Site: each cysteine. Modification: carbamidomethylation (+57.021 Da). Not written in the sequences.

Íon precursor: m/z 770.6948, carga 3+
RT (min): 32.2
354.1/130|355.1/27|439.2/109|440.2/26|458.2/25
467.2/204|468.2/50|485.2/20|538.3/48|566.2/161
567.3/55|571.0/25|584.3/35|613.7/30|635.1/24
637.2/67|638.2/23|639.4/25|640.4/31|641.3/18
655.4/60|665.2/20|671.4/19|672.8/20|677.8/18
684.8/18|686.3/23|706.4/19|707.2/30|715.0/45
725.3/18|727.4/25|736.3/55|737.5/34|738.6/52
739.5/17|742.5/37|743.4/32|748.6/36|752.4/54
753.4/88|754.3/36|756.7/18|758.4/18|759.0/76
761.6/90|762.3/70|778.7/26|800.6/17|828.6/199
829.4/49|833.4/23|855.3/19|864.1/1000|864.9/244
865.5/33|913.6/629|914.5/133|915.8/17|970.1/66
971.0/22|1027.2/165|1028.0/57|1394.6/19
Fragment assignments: {"686.3": "y5", "833.4": "y6 +F", "571.0": "y9 2+ +GHI", "715.0": "y11 2+ +CQ", "778.7": "y12 2+ +Q", "828.6": "y13 2+ +V", "864.1": "y14 2+ +A", "913.6": "y15 2+ +V", "970.1": "y16 2+ +L", "1027.2": "y17 2+ +N", "485.2": "b4", "584.3": "b5 +V", "655.4": "b6 +A", "354.1": "b3-H2O", "467.2": "b4-H2O", "566.2": "b5-H2O", "637.2": "b6-H2O", "736.3": "b7-H2O", "865.5": "b8-NH3", "638.2": "b6-H2O isotope"}
Candidates, best first:
1. EQNLVAVQCQGHIFYESCK (confidence 99%)
Modifications: only the fixed ones | Theoretical neutral mass: 2309.0569 Da | Precursor error: +2.5 ppm | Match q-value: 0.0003 | Order not fixed by the main ion series: E1-Q2, C9-Q10, G11-I13, Y15-K19

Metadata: The sample: run type: standard; material: synthetic tryptic peptide pool. Acquired on Orbitrap Fusion ETD with CID. MS2 resolution: low (0.5 m/z tolerance). These are synthetic peptides, not a digest.